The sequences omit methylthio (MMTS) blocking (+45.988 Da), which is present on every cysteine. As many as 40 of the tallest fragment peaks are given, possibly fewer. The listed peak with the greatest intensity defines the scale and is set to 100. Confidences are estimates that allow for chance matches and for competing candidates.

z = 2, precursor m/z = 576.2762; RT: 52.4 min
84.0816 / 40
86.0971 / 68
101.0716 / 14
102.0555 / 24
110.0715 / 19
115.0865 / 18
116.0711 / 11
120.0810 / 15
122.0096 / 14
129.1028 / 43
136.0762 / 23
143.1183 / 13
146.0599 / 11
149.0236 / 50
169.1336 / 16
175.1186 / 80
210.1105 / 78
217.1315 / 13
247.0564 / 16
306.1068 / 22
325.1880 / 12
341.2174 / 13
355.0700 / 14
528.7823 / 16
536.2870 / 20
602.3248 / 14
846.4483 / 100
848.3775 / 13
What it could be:
1) CRPFNLAER (0.95)
Mods: only the fixed ones; Calculated mass: 1150.5376 Da; Mass error: +0.2 ppm; Explained intensity: 44%; Cleavages seen: 4 of 8; Protein match: Kinesin-like protein KIF11 (KIF11, P52732); Protein positions: 25-33; Species: Homo sapiens; Neutral mass: 1150.538 Da
Marked peaks: {"86.10": "imm L/I", "102.06": "imm E", "120.08": "imm F", "122.01": "a1", "175.12": "y1", "306.11": "b2", "602.32": "y5", "846.45": "y7", "848.38": "b7"}

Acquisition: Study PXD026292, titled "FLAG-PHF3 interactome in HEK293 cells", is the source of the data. Organism of origin: Homo sapiens. Conditions of this sample: strain: HEK293T; material: cells (anti-FLAG immunoprecipitate); time: 48 h after transfection; extract: glycine eluate, trypsin digest. Proteolysis: trypsin. The fragmentation method was HCD, and the measurements were made on Q Exactive.